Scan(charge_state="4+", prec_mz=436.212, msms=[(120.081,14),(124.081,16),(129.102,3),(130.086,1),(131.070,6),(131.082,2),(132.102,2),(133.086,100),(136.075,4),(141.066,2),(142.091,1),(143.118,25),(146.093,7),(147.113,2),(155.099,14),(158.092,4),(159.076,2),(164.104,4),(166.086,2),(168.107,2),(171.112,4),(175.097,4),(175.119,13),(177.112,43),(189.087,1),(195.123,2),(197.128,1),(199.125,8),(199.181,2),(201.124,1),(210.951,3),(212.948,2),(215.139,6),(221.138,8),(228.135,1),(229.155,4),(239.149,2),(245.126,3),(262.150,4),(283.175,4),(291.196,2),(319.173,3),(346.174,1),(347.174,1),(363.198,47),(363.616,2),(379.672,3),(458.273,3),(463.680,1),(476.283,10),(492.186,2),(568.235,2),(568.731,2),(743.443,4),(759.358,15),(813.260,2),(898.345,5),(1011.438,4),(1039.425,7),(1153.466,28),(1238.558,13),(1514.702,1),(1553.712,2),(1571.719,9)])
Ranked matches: {"GLGTDEDSILNLLTSR + a calcium ion in place of two protons (+37.947 Da) (site open)": 0.90}
From protein: Annexin A5 (Anxa5, P48036)
Residues: 28-43
Precursor neutral mass: 1740.819 Da
Interpreted peaks:
143.118: a2
158.092: y1-17
171.112: b2
175.119: y1
228.135: b3
245.126: y2-17
262.150: y2
346.174: y3-17
363.198: y3
458.273: y4-18
476.283: y4
813.260: b8
1039.425: b10
1153.466: b11
1514.702: y13
1553.712: y14-18
1571.719: y14

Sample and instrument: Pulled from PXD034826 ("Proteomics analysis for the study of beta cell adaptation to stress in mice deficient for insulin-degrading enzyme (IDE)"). The origin of the sample is Mus musculus. Experimental condition: strain: NOD; material: pancreatic islets. Proteins were digested with trypsin. Acquired on timsTOF. Fragment peaks have been charge-reduced to 1+ wherever their charge could be determined.